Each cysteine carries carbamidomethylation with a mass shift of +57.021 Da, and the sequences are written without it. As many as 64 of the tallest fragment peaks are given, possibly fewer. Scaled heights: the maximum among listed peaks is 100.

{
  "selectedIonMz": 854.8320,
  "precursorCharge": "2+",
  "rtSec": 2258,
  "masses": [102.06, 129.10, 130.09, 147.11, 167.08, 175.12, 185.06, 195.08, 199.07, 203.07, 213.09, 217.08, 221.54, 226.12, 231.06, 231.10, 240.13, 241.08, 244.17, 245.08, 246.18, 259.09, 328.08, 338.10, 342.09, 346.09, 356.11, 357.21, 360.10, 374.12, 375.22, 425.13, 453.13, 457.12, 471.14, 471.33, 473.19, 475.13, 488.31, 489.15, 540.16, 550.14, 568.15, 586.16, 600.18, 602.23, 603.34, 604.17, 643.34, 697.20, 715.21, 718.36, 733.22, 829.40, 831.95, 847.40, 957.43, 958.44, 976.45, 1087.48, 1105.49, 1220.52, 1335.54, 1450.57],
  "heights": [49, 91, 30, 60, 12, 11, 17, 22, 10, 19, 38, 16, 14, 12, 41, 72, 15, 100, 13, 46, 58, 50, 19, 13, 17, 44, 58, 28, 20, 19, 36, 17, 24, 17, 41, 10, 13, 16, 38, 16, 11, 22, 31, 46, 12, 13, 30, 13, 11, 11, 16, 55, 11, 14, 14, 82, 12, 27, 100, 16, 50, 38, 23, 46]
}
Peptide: EEDDDEEEDDLEVK
Confidence in the match: 0.99
Modifications: none; Formula: C67H101N15O37; Mass error: +0.7 ppm; Cleavages seen: 12 of 13; Protein: Protein disulfide-isomerase A4 (PDIA4, P13667); Location: 46-59; Organism: Homo sapiens; Order not shown by the fragments: none
Peak labels:
ion	m/z
y1	147.11
y2	246.18
y3	375.22
y4	488.31
y5	603.34
y6	718.36
y7	847.40
y8	976.45
y9	1105.49
y10	1220.52
y11	1335.54
y12	1450.57
b2	259.09
b3	374.12
b4	489.15
b5	604.17
b6	733.22
y1-H2O	129.10
y1-NH3	130.09
y3-H2O	357.21
y7-H2O	829.40
y8-H2O	958.44
y9-H2O	1087.48
b2-H2O	241.08
b3-H2O	356.11
b4-H2O	471.14
b5-H2O	586.16
b6-H2O	715.21
a1	102.06
a2	231.10
int. DD-CO	203.07
int. ED-CO	217.08
int. DD	231.06
int. ED	245.08
int. EDD-H2O	342.09
int. DDD	346.09
int. EDD	360.10
int. EDDL	473.19
int. EDDD	475.13

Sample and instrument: Source species: Homo sapiens. The method of fragmentation was HCD.